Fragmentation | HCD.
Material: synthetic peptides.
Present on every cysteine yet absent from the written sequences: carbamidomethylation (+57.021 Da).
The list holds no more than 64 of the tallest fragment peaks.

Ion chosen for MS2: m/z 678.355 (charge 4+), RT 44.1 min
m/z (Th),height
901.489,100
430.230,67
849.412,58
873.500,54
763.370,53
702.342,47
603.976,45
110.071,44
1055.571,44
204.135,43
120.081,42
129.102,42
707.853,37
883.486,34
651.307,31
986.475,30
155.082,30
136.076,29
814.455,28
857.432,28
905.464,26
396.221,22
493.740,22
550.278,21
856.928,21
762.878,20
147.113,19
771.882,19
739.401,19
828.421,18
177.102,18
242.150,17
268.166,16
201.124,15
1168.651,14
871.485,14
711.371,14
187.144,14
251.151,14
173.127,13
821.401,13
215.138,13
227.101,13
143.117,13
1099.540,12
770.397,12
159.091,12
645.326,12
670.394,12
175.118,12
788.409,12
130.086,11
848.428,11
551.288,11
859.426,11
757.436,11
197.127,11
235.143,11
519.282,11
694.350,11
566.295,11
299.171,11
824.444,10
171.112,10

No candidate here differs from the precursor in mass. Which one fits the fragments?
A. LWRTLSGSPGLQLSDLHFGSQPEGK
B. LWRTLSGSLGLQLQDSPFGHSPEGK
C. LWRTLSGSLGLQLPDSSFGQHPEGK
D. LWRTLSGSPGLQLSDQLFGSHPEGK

(A)
Ion matches (b and y): 23 for A, 9 for B, 11 for C and 18 for D.

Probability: 99%
Ion assignments:
b8 901.49
y4 430.23
y8 849.41
a8 873.50
y14-NH3 2+ 763.37
y7 702.34
y17 3+ 603.98
Imm-H 110.07
b10 1055.57
y2 204.14
Imm-F 120.08
y1-H2O 129.10
y13 2+ 707.85
b8-H2O 883.49
y12 2+ 651.31
y9 986.48
int PG 155.08
b7 814.46
y16 2+ isotope 857.43
y17 2+ 905.46
int PGLQ 396.22
y9 2+ 493.74
y10 2+ 550.28
y16 2+ 856.93
y14-H2O 2+ 762.88
y1 147.11
y14 2+ 771.88
y15 2+ 828.42
int LQ 242.15
int PGL 268.17
int LS 201.12
b11 1168.65
int TL-CO 187.14
int LH 251.15
int LS-CO 173.13
int TL 215.14
int PE 227.10
int GL-CO 143.12
y10 1099.54
Imm-W 159.09
y6 645.33
b5 670.39
y1-NH3 130.09
y16-NH3 2+ 848.43
b6 757.44
int TL-H2O 197.13
b10-H2O 2+ 519.28
int GLQ 299.17
int GL 171.11